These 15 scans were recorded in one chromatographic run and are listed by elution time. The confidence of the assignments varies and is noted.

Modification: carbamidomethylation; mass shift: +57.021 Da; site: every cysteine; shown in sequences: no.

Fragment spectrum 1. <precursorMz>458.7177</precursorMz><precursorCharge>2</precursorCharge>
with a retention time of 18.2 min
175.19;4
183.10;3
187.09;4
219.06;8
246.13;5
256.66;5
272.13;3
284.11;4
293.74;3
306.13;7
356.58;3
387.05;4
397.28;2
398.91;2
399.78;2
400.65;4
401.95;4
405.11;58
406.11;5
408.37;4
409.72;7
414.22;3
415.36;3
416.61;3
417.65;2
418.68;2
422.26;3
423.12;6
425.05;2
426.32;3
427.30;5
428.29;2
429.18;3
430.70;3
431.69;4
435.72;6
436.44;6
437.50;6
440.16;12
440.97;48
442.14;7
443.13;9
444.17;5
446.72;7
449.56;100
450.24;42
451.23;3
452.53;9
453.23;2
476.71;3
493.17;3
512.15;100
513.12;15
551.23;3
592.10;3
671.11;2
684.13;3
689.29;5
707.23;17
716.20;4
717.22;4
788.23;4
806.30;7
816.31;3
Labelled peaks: 175.19: y1, 246.13: y2, 512.15: y4, 187.09: b2, 405.11: b3, 449.56: parent-H2O 2+, 406.11: b3 iso1, 513.12: y4 iso1
Best match: VSW(+31.99)HEAR - 65%; else something else - 35%

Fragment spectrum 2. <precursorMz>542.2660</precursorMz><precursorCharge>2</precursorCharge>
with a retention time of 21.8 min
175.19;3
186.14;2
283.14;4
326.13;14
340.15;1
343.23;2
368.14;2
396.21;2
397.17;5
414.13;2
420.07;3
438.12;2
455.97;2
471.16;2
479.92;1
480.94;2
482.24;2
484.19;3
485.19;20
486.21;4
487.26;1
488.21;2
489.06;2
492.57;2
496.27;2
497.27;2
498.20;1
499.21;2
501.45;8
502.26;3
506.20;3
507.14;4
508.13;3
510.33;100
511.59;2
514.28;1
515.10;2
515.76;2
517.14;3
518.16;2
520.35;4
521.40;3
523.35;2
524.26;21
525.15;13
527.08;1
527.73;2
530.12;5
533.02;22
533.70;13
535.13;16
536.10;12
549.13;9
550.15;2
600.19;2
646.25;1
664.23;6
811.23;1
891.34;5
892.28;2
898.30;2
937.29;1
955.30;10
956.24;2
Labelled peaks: 549.13: y5, 664.23: y6, 898.30: y8, 955.30: y9, 420.07: b4, 535.13: b5, 517.14: b5-H2O, 891.34: b9-H2O, 507.14: a5, 533.02: parent-H2O 2+, 550.15: y5 iso1, 956.24: y9 iso1
Best match: KGSFN(+0.98)GM(+15.99)VAR - 99%

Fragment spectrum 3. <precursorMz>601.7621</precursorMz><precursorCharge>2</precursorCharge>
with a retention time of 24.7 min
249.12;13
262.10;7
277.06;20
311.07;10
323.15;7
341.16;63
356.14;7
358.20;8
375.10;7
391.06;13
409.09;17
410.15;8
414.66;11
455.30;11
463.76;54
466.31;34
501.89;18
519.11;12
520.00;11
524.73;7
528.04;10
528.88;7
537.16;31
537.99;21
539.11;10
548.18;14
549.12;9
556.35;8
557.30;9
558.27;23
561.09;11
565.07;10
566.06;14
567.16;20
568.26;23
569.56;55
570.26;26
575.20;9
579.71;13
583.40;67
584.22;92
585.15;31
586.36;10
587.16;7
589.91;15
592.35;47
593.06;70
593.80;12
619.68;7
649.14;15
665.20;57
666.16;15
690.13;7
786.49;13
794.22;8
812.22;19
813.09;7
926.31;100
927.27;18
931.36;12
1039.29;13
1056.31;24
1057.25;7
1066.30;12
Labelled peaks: 409.09: y3, 537.16: y4, 665.20: y6, 812.22: y7, 926.31: y8, 463.76: y8 2+, 277.06: b2, 391.06: b3, 794.22: b7, 1056.31: b9, 519.11: y4-H2O, 649.14: b6-NH3, 1039.29: b9-NH3, 249.12: a2, 567.16: a5, 593.06: parent-H2O 2+, 813.09: y7 iso1, 927.27: y8 iso1, 1057.25: b9 iso1
Best match: FENM(+15.99)GAQM(+31.99)VK - 90%

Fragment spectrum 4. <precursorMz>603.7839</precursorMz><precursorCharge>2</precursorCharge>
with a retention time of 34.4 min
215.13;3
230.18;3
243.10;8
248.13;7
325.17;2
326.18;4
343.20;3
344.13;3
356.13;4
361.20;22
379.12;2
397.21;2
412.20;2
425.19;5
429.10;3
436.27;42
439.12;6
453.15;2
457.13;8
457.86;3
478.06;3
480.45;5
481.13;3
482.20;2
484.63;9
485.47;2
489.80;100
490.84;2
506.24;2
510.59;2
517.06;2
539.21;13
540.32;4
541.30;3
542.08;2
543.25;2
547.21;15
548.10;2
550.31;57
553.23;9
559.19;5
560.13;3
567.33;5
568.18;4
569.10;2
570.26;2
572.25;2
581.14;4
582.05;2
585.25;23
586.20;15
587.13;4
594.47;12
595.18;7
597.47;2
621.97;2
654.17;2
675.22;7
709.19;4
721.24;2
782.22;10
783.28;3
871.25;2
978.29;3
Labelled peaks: 654.17: y5, 782.22: y7, 978.29: y9, 489.80: y9 2+, 547.21: y10 2+, 326.18: b3, 425.19: b4, 553.23: b6, 397.21: a4, 594.47: parent-H2O 2+, 783.28: y7 iso1
Best match: IDPVGACVGM(+31.99)R - 80%; else something else - 20%

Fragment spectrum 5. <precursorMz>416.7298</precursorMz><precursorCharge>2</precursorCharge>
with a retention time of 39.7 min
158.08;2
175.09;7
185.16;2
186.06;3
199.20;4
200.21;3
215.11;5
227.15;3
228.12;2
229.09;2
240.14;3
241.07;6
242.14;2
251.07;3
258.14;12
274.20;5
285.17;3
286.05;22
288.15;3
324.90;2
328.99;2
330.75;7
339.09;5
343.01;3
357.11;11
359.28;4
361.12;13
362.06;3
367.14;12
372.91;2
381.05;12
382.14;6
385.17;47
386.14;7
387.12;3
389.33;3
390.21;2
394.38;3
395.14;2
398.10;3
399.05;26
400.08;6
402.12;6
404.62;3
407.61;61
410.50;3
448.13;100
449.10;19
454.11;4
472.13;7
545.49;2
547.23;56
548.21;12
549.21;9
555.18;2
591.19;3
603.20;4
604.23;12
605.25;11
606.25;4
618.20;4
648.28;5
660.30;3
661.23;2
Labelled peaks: 175.09: y1, 361.12: y3, 448.13: y4, 547.23: y5, 660.30: y6, 286.05: b3, 385.17: b4, 472.13: b5, 367.14: b4-H2O, 454.11: b5-H2O, 258.14: a3, 357.11: a4, 407.61: parent-H2O 2+, 362.06: y3 iso1, 386.14: b4 iso1, 449.10: y4 iso1, 548.21: y5 iso1
Best match: N(+0.98)GLVSSVR - 99%

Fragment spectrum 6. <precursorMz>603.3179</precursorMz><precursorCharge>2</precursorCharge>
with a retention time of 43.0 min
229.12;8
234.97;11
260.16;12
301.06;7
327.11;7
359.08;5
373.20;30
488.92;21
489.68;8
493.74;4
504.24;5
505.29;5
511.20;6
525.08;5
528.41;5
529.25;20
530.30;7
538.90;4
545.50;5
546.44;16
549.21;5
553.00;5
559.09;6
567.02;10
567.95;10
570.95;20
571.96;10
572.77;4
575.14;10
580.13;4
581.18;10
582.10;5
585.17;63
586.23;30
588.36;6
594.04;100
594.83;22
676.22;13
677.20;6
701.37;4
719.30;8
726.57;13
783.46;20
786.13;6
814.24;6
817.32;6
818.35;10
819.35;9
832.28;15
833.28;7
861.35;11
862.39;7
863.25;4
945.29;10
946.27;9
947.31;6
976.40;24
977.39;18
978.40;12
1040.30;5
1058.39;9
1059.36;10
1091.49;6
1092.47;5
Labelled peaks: 260.16: y2, 373.20: y3, 529.25: y5, 861.35: y8, 976.40: y9, 488.92: y9 2+, 1091.49: y10, 546.44: y10 2+, 229.12: b2, 676.22: b6, 832.28: b8, 945.29: b9, 1058.39: b10, 814.24: b8-H2O, 594.04: parent-H2O 2+, 530.30: y5 iso1, 677.20: b6 iso1, 833.28: b8 iso1, 862.39: y8 iso1, 977.39: y9 iso1, 1092.47: y10 iso1
Best match: IDDGQM(+15.99)GVILK isolated at M+1 - 99%

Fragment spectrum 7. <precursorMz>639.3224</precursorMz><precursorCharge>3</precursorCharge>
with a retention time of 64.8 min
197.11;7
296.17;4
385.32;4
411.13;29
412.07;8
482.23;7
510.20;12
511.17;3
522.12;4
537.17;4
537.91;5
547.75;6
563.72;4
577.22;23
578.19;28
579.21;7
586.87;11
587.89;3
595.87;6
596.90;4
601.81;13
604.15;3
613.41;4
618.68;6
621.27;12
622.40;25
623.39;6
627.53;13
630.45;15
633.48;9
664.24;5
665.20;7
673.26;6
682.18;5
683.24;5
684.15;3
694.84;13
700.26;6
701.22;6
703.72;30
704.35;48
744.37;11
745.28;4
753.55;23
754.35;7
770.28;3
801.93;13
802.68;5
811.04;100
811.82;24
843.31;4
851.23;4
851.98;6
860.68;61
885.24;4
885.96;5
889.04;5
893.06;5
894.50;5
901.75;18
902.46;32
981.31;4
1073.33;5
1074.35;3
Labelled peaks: 385.32: y3, 770.28: y6, 1073.33: y9, 537.17: y9 2+, 586.87: y10 2+, 622.40: y11 2+, 703.72: y12 2+, 753.55: y13 2+, 811.04: y14 2+, 860.68: y15 2+, 889.04: y16 2+, 197.11: b2, 296.17: b3, 411.13: b4, 510.20: b5, 673.26: b6, 744.37: b7, 843.31: b8, 694.84: y12-H2O 2+, 801.93: y14-H2O 2+, 578.19: y10-NH3 2+ or y10-H2O 2+, 633.48: parent-H2O 3+, 412.07: b4 iso1, 511.17: b5 iso1, 745.28: b7 iso1, 1074.35: y9 iso1
Best match: (+26.02)-LGVDVYAVSTDTHFTHK - 85%; else something else - 15%

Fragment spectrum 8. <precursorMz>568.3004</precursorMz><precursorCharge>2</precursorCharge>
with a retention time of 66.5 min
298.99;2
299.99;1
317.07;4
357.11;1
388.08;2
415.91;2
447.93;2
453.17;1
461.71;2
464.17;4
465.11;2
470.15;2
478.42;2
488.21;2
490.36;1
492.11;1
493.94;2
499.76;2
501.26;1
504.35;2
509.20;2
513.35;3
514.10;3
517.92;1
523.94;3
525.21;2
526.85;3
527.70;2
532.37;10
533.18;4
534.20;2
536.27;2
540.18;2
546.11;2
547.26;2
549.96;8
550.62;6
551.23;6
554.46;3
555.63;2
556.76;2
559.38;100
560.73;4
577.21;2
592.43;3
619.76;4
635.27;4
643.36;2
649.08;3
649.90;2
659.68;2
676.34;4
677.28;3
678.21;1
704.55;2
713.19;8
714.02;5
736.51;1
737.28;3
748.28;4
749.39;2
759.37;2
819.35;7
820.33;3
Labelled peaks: 635.27: y5, 748.28: y6, 819.35: y7, 317.07: b2, 470.15: y4-H2O, 559.38: parent-H2O 2+
Best match: W(+15.99)NAIM(+15.99)TVLR - 35%; else something else - 65%

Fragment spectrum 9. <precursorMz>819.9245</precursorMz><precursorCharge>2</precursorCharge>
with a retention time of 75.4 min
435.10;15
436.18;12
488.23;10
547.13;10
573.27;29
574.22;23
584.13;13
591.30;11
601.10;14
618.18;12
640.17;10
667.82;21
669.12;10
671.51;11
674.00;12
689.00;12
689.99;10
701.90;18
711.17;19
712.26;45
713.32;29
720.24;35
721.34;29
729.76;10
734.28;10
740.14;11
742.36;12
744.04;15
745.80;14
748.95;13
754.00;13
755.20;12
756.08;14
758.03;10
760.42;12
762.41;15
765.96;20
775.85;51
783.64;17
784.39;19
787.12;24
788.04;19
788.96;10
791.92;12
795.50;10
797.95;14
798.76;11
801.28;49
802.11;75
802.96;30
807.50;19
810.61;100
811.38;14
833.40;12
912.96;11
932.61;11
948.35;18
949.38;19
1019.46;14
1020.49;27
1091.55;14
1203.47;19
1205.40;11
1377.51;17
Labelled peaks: 573.27: y5, 720.24: y6, 833.40: y7, 948.35: y8, 1019.46: y9, 762.41: y14 2+, 547.13: b5, 618.18: b6, 601.10: b6-NH3, 787.12: b8-NH3, 689.00: y13 2+ or b7, 810.61: parent-NH3 2+
Best match: LM(+15.99)ATNAADIFGLQQK isolated at M+2 - 99%

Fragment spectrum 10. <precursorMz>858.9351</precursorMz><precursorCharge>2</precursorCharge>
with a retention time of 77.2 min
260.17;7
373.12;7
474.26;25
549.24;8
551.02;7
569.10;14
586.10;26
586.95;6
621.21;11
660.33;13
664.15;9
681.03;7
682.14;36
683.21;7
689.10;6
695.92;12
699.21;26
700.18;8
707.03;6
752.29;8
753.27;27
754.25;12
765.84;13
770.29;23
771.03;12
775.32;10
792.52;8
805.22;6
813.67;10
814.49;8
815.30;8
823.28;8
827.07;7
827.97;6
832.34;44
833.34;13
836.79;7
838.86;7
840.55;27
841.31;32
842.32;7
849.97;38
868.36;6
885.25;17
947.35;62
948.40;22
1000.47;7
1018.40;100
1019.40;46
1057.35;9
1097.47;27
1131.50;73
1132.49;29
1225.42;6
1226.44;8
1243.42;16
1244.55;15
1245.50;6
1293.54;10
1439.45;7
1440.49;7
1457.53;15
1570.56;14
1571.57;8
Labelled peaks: 260.17: y2, 373.12: y3, 660.33: y6, 775.32: y7, 832.34: y8, 947.35: y9, 1018.40: y10, 1131.50: y11, 1244.55: y12, 765.84: y15 2+, 586.10: b6, 699.21: b7, 770.29: b8, 885.25: b9, 1057.35: b11, 1243.42: b13, 1457.53: b15, 1570.56: b16, 815.30: y8-NH3, 1000.47: y10-H2O, 792.52: y16-H2O 2+, 569.10: b6-NH3, 682.14: b7-NH3, 752.29: b8-H2O, 753.27: b8-NH3, 868.36: b9-NH3, 1225.42: b13-H2O, 1226.44: b13-NH3, 1439.45: b15-H2O, 474.26: y4 or y9 2+, 849.97: parent-H2O 2+, 586.95: b6 iso1, 683.21: b7-NH3 iso1, 700.18: b7 iso1, 754.25: b8-NH3 iso1, 833.34: y8 iso1, 948.40: y9 iso1, 1019.40: y10 iso1, 1132.49: y11 iso1, 1245.50: y12 iso1, 1571.57: b16 iso1
Best match: DAN(+0.98)GNLLADGDSVTIIK - 90%; else DANGN(+0.98)LLADGDSVTIIK - 5%
Positional isomers that this scan does not fully resolve.

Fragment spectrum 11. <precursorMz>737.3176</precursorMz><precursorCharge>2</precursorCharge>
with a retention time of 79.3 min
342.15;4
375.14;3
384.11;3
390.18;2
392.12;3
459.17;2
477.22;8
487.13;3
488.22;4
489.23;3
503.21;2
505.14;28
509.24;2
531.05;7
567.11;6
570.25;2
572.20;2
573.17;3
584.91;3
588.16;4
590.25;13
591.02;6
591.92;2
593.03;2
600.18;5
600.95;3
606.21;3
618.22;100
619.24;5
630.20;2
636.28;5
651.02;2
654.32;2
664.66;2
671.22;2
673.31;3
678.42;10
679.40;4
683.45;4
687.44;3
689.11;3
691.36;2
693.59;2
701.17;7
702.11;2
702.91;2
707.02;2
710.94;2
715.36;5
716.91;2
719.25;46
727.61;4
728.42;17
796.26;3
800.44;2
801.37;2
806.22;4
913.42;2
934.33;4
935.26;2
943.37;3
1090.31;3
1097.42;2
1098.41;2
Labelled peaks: 384.11: y3, 531.05: y4, 678.42: y5, 806.22: y6, 934.33: y7, 1097.42: y8, 796.26: b7, 943.37: b8, 1090.31: b9, 651.02: b6-NH3, 728.42: parent-H2O 2+, 679.40: y5 iso1, 935.26: y7 iso1
Best match: SDSSYQQFFHEV - 90%

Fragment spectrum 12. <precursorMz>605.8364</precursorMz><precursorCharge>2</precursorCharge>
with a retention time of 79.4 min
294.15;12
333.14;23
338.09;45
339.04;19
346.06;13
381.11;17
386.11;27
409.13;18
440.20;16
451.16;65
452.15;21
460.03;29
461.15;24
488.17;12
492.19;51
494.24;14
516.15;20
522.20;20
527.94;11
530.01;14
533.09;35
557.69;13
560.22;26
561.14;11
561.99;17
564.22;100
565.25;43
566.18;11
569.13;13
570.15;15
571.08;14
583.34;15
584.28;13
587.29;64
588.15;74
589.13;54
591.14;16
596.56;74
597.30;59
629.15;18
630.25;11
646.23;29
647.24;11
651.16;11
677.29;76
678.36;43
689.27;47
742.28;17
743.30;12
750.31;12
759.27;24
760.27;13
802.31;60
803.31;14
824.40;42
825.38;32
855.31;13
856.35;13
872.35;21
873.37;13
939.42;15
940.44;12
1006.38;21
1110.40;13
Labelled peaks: 338.09: y2, 451.16: y3, 564.22: y4, 677.29: y5, 824.40: y6, 939.42: y7, 1110.40: y9, 386.11: b4, 533.09: b5, 646.23: b6, 759.27: b7, 872.35: b8, 516.15: b5-NH3, 629.15: b6-NH3, 742.28: b7-NH3, 855.31: b8-NH3, 596.56: parent-H2O 2+, 452.15: y3 iso1, 565.25: y4 iso1, 647.24: b6 iso1, 678.36: y5 iso1, 760.27: b7 iso1, 873.37: b8 iso1
Best match: VGNDFIIIYR isolated at M+1 - 99%

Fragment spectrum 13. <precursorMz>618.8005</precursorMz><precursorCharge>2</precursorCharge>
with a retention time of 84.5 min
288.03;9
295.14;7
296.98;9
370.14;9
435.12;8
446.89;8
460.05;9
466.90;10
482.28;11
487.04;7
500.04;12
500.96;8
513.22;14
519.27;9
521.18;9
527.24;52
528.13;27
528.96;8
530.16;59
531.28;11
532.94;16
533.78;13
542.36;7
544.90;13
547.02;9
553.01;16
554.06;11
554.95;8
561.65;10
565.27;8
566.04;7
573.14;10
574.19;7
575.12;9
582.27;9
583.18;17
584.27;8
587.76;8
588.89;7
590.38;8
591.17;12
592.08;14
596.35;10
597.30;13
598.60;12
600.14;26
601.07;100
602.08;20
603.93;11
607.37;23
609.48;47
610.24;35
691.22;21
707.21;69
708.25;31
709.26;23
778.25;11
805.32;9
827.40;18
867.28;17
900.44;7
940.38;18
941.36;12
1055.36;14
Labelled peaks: 296.98: y2, 707.21: y6, 867.28: y7, 370.14: b4, 530.16: b5, 827.40: b8, 940.38: b9, 1055.36: b10, 609.48: parent-H2O 2+, 531.28: b5 iso1, 708.25: y6 iso1, 941.36: b9 iso1
Best match: ANIACPSILDY - 99%

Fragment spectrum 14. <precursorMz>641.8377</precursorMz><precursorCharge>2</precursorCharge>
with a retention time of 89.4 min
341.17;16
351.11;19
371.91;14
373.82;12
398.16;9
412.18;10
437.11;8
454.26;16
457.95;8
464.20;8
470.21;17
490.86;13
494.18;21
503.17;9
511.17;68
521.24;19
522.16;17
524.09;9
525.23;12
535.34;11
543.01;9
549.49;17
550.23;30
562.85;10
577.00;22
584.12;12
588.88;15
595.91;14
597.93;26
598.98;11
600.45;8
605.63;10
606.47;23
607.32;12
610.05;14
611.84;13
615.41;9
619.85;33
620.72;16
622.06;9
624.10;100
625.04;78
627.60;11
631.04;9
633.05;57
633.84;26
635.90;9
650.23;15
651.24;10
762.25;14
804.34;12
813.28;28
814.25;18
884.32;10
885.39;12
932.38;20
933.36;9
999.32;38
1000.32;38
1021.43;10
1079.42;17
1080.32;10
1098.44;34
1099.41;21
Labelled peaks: 351.11: y3, 464.20: y4, 521.24: y5, 650.23: y6, 813.28: y7, 884.32: y8, 999.32: y9, 1098.44: y10, 606.47: y11 2+, 470.21: b5, 762.25: b7, 932.38: b9, 1079.42: b10, 503.17: y5-H2O, 633.05: parent-H2O 2+, 814.25: y7 iso1, 933.36: b9 iso1, 1080.32: b10 iso1, 1099.41: y10 iso1
Best match: ALVN(+0.98)AYEGLFGK - 90%

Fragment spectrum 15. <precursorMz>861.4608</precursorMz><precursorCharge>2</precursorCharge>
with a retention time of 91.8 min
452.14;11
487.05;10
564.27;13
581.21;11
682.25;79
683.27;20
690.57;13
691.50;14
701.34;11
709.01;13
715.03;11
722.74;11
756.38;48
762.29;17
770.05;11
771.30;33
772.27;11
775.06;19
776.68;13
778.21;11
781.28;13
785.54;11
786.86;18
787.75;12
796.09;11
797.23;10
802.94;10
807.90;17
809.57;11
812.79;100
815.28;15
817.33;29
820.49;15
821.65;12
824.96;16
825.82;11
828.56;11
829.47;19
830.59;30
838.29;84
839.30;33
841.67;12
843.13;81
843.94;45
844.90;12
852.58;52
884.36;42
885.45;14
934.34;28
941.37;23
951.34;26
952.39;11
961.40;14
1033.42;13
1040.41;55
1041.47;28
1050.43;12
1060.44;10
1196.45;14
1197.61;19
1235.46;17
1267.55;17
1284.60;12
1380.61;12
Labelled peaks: 452.14: y4, 581.21: y5, 682.25: y6, 781.28: y7, 838.29: y8, 951.34: y9, 1050.43: y10, 1197.61: y11, 1284.60: y12, 756.38: y14 2+, 812.79: y15 2+, 771.30: b7, 884.36: b8, 941.37: b9, 1040.41: b10, 934.34: y9-NH3, 1033.42: y10-NH3, 1267.55: y12-NH3, 852.58: parent-H2O 2+, 683.27: y6 iso1, 772.27: b7 iso1, 839.30: y8 iso1, 885.45: b8 iso1, 952.39: y9 iso1, 1041.47: b10 iso1
Best match: (+26.02)-ALLNSM(+15.99)VIGVTEGFTK - 80%; else something else - 20%

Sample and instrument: Organism: Escherichia coli. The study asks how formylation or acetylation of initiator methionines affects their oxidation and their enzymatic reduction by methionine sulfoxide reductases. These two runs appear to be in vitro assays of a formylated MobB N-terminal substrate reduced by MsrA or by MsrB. Sample conditions: method: C18 nanoLC, Orbitrap Fusion Lumos, positive mode, DDA CID. Digested with trypsin. The fragmentation method was CID. Fragment masses are of low resolution, good to about 0.5 m/z.